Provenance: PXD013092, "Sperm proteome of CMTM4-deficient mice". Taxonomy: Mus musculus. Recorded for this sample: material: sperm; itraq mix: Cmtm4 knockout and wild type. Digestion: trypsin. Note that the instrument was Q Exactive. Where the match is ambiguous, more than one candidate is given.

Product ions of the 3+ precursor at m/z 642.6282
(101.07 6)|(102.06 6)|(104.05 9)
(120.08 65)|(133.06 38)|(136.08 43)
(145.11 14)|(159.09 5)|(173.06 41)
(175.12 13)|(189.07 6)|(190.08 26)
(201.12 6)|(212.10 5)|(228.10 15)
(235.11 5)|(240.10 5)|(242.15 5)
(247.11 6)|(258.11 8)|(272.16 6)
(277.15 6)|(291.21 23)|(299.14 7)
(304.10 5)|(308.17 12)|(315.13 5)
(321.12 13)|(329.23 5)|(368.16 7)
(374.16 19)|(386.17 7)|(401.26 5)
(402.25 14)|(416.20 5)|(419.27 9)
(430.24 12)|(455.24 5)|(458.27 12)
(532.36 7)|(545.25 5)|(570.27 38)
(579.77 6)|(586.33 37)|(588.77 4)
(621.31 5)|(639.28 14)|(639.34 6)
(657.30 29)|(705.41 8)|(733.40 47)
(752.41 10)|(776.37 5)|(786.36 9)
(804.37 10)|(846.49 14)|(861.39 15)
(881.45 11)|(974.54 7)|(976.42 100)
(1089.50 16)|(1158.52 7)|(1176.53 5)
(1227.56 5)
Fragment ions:
m/z 104.05: M immonium
m/z 120.08: F immonium
m/z 133.06: y(1)
m/z 136.08: Y immonium
m/z 145.11: whole tag
m/z 173.06: y(2)-NH3
m/z 189.07: internal MG
m/z 190.08: y(2)
m/z 201.12: internal LS
m/z 235.11: internal SF
m/z 272.16: internal SAI
m/z 304.10: y(3)-NH3
m/z 308.17: b(1)
m/z 321.12: y(3)
m/z 455.24: b(2)
m/z 570.27: b(3)
m/z 657.30: b(4)
m/z 776.37: a(5)
m/z 786.36: b(5)-H2O
m/z 804.37: b(5)
m/z 861.39: b(6)
m/z 976.42: b(7)
m/z 1089.50: b(8)
m/z 1158.52: b(9)-H2O
m/z 1176.53: b(9)
Peptide: (+144.10)-YFDSFGDLSSASAIMGN
Probability correct: 0.99
Other candidates: n/a
Mods: an iTRAQ 4-plex tag on the N-terminus
Calculated mass: 1924.8635 Da
Precursor error: -0.4 ppm
Intensity explained: 57%
Bonds covered: 12 of 16
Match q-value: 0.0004
Measured neutral mass: 1924.863 Da